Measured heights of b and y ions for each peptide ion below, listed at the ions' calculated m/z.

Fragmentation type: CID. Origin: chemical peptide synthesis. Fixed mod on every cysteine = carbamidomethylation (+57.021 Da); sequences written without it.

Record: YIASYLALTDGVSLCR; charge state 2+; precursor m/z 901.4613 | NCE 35
277.155|2.0 b2+
335.150|13.0 y2+
348.192|2.0 b3+
435.224|2.0 b4+
448.234|16.0 y3+
510.761|2.0 y9++
535.266|100.0 y4+
598.287|7.0 b5+
602.821|1.0 y11++
634.334|13.0 y5+
684.353|3.0 y12++
691.356|60.0 y6+
711.371|10.0 b6+
727.869|2.0 y13++
763.388|5.0 y14++
782.408|21.0 b7+
806.383|52.0 y7+
819.930|3.0 y15++
895.492|2.0 b8+
907.430|32.0 y8+
996.540|14.0 b9+
1020.514|36.0 y9+
1091.551|35.0 y10+
1111.567|20.0 b10+
1168.589|10.0 b11+
1204.635|20.0 y11+
1267.657|53.0 b12+
1354.689|12.0 b13+
1367.699|6.0 y12+
1454.731|4.0 y13+
1467.773|4.0 b14+
1525.768|3.0 y14+
1627.804|4.0 b15+

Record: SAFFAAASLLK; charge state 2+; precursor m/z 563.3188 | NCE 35
260.197|7.9 y2+
301.697|3.2 y6++
306.145|28.6 b3+
373.281|12.7 y3+
410.750|3.2 y8++
453.213|30.2 b4+
460.313|46.0 y4+
484.284|100.0 y9++
519.803|77.8 y10++
524.250|57.1 b5+
531.350|58.7 y5+
595.287|23.8 b6+
602.387|61.9 y6+
666.325|31.7 b7+
673.424|88.9 y7+
753.357|12.7 b8+
820.493|82.5 y8+
866.441|7.9 b9+
967.561|50.8 y9+
979.525|39.7 b10+

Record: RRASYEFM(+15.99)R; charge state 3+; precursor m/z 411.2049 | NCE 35
157.108|8.1 b2++
175.119|17.7 y1+
192.627|3.2 b3++
235.115|3.2 y3++
236.143|6.5 b4++
317.675|9.7 b5++
322.154|6.5 y2+
381.168|17.7 y5++
382.196|53.2 b6++
384.247|100.0 b3+
455.730|32.3 b7++
469.223|30.6 y3+
529.248|56.4 b8++
538.253|37.1 y8++
598.265|9.7 y4+
761.329|3.2 y5+

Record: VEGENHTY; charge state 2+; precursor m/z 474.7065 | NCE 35
182.081|3.0 y1+
229.118|37.0 b2+
283.129|3.0 y2+
286.140|1.0 b3+
384.170|6.0 b7++
415.182|3.0 b4+
420.188|2.0 y3+
425.172|2.0 y7++
534.231|6.0 y4+
663.273|2.0 y5+
666.284|3.0 b6+
720.295|100.0 y6+
767.332|4.0 b7+
849.337|9.0 y7+